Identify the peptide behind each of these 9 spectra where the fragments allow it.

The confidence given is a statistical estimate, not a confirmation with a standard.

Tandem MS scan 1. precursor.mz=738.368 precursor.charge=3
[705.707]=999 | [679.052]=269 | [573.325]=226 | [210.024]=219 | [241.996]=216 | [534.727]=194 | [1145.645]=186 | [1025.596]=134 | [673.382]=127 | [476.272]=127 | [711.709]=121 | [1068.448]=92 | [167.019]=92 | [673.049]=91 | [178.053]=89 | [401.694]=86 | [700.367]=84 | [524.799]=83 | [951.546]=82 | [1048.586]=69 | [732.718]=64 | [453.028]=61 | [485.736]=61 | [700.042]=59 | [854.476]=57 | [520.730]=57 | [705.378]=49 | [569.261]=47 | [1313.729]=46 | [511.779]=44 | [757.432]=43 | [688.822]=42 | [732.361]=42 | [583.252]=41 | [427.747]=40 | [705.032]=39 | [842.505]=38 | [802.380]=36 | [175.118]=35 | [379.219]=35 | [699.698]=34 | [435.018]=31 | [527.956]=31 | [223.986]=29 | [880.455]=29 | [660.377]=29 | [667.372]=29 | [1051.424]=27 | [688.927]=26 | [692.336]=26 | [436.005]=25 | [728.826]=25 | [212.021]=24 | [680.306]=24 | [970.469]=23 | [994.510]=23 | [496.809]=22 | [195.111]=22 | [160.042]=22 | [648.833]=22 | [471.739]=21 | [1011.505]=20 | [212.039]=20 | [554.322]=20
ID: unassigned

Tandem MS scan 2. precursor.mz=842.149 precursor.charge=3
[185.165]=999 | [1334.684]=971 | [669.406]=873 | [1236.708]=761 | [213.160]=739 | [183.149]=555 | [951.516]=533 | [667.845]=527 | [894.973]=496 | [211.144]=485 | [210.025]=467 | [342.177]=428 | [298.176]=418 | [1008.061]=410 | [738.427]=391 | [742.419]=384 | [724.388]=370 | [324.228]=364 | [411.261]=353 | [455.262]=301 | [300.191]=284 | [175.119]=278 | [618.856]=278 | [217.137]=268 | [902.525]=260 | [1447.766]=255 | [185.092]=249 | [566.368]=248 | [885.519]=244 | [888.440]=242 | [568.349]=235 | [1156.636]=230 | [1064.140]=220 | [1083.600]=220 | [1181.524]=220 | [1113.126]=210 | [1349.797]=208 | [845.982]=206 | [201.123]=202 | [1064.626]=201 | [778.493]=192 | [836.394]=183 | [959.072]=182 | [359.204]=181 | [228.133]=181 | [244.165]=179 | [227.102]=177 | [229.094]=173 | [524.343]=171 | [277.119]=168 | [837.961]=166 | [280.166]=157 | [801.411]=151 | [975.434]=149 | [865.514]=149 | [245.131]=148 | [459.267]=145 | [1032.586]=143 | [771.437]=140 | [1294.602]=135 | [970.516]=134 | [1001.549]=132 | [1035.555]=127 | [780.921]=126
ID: VLSPILLNNILPTTAKS(ph)PLGNIR
Reliability: 0.99
Calculated monoisotopic mass: 2523.4190 Da | Bonds covered: 10 of 22 | Organism: Mus musculus
Peak identities: {"y1": 175.119, "internal PI-CO": 183.149, "internal SP": 185.092, "a2": 185.165, "internal LS": 201.123, "internal PI": 211.144, "b2": 213.160, "internal LN": 228.133, "internal NN": 229.094, "internal LSP-H2O": 280.166, "internal LSP": 298.176, "b3": 300.191, "internal PIL": 324.228, "internal LNN": 342.177, "internal LSPI": 411.261, "internal LLNN": 455.262, "y4": 459.267, "y12-H3PO4²⁺": 618.856, "y12²⁺": 667.845, "y6": 669.406, "y13²⁺": 724.388, "y7-H3PO4": 738.427, "y20³⁺": 742.419, "y21³⁺": 771.437, "y16-H3PO4²⁺": 845.982, "y16²⁺": 894.973, "y17-H3PO4²⁺": 902.525, "y17²⁺": 951.516, "y18-H3PO4²⁺": 959.072, "y18²⁺": 1008.061, "y20-H3PO4²⁺": 1064.140, "y20-H3PO4²⁺ 13C": 1064.626, "y20²⁺": 1113.126, "y21²⁺": 1156.636, "y12-H3PO4": 1236.708, "y12": 1334.684, "y13-H3PO4": 1349.797, "y13": 1447.766}

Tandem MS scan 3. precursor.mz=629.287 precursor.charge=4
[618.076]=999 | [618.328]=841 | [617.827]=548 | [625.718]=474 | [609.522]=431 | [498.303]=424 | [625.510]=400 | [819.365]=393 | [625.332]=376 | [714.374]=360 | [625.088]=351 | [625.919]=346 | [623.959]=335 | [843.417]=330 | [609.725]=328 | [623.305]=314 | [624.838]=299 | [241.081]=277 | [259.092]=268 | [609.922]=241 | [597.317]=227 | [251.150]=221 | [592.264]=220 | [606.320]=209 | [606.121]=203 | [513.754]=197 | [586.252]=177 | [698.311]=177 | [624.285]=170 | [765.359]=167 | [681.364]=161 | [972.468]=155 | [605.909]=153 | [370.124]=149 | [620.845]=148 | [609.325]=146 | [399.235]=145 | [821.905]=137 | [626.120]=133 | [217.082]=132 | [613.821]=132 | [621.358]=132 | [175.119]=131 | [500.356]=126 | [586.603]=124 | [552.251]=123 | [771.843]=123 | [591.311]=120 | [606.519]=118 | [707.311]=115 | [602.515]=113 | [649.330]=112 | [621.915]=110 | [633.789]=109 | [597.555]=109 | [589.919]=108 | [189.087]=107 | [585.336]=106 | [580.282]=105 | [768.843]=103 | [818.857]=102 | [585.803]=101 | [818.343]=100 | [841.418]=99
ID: no reliable match

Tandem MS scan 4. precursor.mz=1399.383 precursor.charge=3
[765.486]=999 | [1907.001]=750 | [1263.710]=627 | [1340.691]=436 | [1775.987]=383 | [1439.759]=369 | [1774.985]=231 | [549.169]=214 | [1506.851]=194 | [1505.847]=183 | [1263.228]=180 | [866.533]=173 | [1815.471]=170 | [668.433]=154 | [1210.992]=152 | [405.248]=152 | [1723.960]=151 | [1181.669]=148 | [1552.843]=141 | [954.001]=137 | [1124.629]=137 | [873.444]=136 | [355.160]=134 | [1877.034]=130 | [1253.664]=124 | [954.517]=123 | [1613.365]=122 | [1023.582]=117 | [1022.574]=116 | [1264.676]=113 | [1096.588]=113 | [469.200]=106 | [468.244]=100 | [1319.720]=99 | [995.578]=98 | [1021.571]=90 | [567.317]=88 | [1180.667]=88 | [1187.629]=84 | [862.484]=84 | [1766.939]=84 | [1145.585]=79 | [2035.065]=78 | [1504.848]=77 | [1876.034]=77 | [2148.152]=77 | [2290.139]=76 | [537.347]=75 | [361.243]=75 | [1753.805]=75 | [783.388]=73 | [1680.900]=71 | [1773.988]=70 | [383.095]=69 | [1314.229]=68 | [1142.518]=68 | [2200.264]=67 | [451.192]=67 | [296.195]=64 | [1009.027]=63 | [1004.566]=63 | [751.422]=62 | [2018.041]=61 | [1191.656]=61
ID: SQS(ph)PSPPPLPEDLEKAPVVLQPEQIVSEEETPPPLLTK
Reliability: 0.60
Other contenders: S(ph)QSPSPPPLPEDLEKAPVVLQPEQIVSEEETPPPLLTK, probability 0.35
Organism: Mus musculus
Peak identities (first sequence): {"internal PVV": 296.195, "internal QPE": 355.160, "y3": 361.243, "b3": 383.095, "internal PPPL": 405.248, "internal LQPE": 468.244, "b5-H3PO4": 469.200, "internal PVVLQ": 537.347, "b5-H2O": 549.169, "internal PEQIV": 567.317, "y6": 668.433, "y7": 765.486, "y8": 866.533, "b9-H3PO4": 873.444, "y17²⁺": 954.001, "y17²⁺ 13C": 954.517, "y9": 995.578, "y18-H2O²⁺": 1009.027, "b21-H3PO4²⁺": 1096.588, "y10": 1124.629, "b21²⁺": 1145.585, "y11": 1253.664, "y12": 1340.691, "y13": 1439.759, "y14": 1552.843, "y29²⁺": 1613.365, "y15": 1680.900, "b16": 1753.805, "y32²⁺": 1766.939, "y33²⁺": 1815.471, "y17": 1907.001, "y18-NH3": 2018.041, "y18": 2035.065, "y19": 2148.152, "b21": 2290.139}

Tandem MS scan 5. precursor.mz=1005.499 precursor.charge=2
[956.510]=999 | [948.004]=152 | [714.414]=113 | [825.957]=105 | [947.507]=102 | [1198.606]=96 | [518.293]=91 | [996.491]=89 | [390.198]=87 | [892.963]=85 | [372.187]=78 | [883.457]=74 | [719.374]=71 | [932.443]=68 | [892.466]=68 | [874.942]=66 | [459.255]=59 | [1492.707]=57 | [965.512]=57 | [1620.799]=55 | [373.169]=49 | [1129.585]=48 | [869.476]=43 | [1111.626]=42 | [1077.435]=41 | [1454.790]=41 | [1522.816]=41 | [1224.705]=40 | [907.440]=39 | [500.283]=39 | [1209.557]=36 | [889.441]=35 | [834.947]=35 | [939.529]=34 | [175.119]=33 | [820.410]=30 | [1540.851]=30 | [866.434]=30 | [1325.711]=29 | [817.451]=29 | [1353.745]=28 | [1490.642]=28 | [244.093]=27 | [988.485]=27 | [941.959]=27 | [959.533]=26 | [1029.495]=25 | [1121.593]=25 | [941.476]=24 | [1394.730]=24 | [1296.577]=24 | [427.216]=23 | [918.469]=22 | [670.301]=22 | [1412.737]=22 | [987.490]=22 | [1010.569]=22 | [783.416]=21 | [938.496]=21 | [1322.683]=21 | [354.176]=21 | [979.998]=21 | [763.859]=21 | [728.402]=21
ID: SSSPVTELTARS(ph)PVKQDK
Reliability: 0.99
Calculated monoisotopic mass: 2008.9831 Da | Bonds covered: 8 of 17 | Organism: Mus musculus
Peak identities: {"b3-H2O": 244.093, "y3-H2O": 372.187, "y3-NH3": 373.169, "y3": 390.198, "internal PVTE": 427.216, "y4-H2O": 500.283, "y4": 518.293, "b7-H2O": 670.301, "y6": 714.414, "y16-H3PO4²⁺": 869.476, "b16²⁺": 874.942, "b17-H3PO4²⁺": 883.457, "y16²⁺": 918.469, "b17²⁺": 932.443, "y8-H3PO4": 939.529, "parent-H3PO4²⁺": 956.510, "parent-H2O²⁺": 996.491, "y9-H3PO4": 1010.569, "y10-H3PO4": 1111.626, "b11": 1129.585, "b12-H3PO4": 1198.606, "y11-H3PO4": 1224.705, "b12": 1296.577, "y11": 1322.683, "y12-H3PO4": 1353.745, "b14-H3PO4": 1394.730, "y13-H3PO4": 1454.790, "b14": 1492.707, "b15-H3PO4": 1522.816, "b15": 1620.799}

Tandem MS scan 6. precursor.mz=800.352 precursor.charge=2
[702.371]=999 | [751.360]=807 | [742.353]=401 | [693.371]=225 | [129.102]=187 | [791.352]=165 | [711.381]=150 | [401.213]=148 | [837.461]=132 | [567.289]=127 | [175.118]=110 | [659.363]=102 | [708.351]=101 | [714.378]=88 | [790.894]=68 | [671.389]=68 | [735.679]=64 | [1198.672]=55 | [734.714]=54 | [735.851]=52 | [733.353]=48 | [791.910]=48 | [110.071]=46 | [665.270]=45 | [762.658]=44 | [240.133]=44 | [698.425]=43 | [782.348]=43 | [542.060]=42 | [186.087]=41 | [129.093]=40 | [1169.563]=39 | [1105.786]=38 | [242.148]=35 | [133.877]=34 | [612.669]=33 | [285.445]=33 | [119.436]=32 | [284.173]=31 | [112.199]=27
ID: no reliable match

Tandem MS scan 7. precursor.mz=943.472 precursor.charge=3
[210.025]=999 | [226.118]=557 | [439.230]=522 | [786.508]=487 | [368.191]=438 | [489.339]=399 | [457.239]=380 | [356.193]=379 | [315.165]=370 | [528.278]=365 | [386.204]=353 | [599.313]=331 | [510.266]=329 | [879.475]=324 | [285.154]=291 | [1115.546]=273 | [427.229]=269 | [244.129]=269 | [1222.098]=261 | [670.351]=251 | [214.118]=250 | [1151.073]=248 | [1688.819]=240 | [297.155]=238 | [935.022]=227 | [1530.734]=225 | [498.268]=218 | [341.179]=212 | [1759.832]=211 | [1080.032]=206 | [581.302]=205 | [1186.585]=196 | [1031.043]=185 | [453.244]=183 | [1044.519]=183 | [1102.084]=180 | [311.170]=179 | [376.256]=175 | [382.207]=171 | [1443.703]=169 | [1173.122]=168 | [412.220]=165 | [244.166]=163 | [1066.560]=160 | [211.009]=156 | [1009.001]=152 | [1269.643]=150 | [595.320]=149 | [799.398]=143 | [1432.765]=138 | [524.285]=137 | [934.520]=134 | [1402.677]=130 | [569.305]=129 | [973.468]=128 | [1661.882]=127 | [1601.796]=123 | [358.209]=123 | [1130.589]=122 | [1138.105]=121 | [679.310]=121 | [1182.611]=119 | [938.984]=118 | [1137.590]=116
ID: ATAAAAAAAAAASVASASSSSTAGS(ph)PTVLTKK
Reliability: 0.90
Other contenders: ATAAAAAAAAAASVASASSSST(ph)AGSPTVLTKK, probability 0.05
Calculated monoisotopic mass: 2827.3964 Da | Bonds covered: 20 of 31 | Organism: Mus musculus
Peak identities (first sequence): {"internal AAA": 214.118, "b3-H2O": 226.118, "b3": 244.129, "internal AAAA": 285.154, "b4-H2O": 297.155, "b4": 315.165, "a5": 358.209, "b5-H2O": 368.191, "y3": 376.256, "b5": 386.204, "b6-H2O": 439.230, "b6": 457.239, "y4": 489.339, "b7-H2O": 510.266, "b7": 528.278, "b8-H2O": 581.302, "b8": 599.313, "b9": 670.351, "y7": 786.508, "y20²⁺": 973.468, "y21²⁺": 1009.001, "y23-H3PO4²⁺": 1031.043, "y22²⁺": 1044.519, "y24-H3PO4²⁺": 1066.560, "y23²⁺": 1080.032, "y25-H3PO4²⁺": 1102.084, "y24²⁺": 1115.546, "y26-H3PO4²⁺": 1137.590, "y26-H3PO4²⁺ 13C": 1138.105, "y25²⁺": 1151.073, "y27-H3PO4²⁺": 1173.122, "y11": 1182.611, "y26²⁺": 1186.585, "y27²⁺": 1222.098, "y12": 1269.643, "y15-H3PO4": 1432.765, "y14": 1443.703, "y15": 1530.734, "y16": 1601.796, "y18-H3PO4": 1661.882, "y17": 1688.819, "y18": 1759.832}

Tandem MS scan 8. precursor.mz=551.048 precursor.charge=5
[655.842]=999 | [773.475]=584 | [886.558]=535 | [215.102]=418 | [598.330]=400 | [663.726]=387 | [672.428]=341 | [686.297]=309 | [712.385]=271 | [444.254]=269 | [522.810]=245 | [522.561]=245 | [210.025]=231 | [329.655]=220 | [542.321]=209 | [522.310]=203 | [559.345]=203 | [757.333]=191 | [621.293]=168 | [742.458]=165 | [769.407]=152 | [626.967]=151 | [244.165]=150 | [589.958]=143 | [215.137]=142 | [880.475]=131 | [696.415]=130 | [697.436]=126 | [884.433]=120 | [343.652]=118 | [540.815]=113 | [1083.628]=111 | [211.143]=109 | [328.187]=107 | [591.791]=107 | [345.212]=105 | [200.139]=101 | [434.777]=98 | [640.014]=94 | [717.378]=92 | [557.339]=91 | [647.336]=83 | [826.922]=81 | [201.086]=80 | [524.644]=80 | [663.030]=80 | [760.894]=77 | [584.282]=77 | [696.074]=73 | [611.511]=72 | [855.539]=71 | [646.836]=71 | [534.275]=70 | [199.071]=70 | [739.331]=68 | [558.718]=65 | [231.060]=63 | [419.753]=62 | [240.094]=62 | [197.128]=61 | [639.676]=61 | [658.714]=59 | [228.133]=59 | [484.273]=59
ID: KETES(ph)EAEDDNLDDLERHLREK
Reliability: 0.70
Other contenders: KET(ph)ESEAEDDNLDDLERHLREK, probability 0.30
Organism: Mus musculus
Peak identities (first sequence): {"b6-H3PO4²⁺": 343.652, "y6²⁺": 419.753, "y7²⁺": 484.273, "y8²⁺": 540.815, "b10-H3PO4²⁺": 558.718, "y14³⁺": 589.958, "y9²⁺": 598.330, "y10-H2O²⁺": 646.836, "y10-NH3²⁺": 647.336, "y10²⁺": 655.842, "b6-H3PO4": 686.297, "y11²⁺": 712.385, "b7-H3PO4": 757.333, "y12-NH3²⁺": 760.894, "y12²⁺": 769.407, "y13²⁺": 826.922, "y14²⁺": 884.433}

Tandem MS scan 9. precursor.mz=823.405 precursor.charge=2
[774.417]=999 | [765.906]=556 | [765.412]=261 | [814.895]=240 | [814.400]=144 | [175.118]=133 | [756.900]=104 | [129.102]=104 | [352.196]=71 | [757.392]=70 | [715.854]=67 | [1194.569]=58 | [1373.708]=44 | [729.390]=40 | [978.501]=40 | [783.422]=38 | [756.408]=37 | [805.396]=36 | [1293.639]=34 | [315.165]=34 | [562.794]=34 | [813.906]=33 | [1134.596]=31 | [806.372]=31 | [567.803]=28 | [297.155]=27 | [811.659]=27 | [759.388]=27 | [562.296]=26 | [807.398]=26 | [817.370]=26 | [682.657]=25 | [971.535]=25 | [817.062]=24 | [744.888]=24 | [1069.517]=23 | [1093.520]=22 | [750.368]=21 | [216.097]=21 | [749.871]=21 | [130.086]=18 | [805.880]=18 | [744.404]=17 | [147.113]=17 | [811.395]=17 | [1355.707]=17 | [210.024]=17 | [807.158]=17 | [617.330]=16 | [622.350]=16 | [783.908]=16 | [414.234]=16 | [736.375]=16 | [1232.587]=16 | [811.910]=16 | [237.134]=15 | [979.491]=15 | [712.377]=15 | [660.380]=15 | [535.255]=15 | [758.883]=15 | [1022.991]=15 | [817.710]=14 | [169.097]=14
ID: QSVVYGGKS(ph)TIRDR
Reliability: 0.90
Other contenders: QSVVYGGKST(ph)IRDR, probability 0.10
Calculated monoisotopic mass: 1644.7985 Da | Bonds covered: 7 of 13 | Organism: Mus musculus
Peak identities (first sequence): {"y1": 175.118, "b2": 216.097, "b3-H2O": 297.155, "b3": 315.165, "b4": 414.234, "y9²⁺": 535.255, "y10-H3PO4²⁺": 567.803, "y11-H3PO4²⁺": 617.330, "y5": 660.380, "y12²⁺": 715.854, "y6-H3PO4": 729.390, "y13-H2O²⁺": 750.368, "y13²⁺": 759.388, "parent-H3PO4²⁺": 774.417, "parent-H2O²⁺": 814.400, "parent-NH3²⁺": 814.895, "y9-H3PO4": 971.535, "y9": 1069.517, "y10-H3PO4": 1134.596, "y10": 1232.587, "b13-H3PO4": 1373.708}

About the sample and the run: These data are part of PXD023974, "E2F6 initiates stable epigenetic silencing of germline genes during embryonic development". The biological source of the sample is Mus musculus. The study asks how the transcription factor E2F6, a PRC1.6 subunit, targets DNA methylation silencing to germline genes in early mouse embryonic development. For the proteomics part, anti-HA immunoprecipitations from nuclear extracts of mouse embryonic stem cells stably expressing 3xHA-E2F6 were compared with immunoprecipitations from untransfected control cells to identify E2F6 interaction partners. Which instrument? Q Exactive Plus.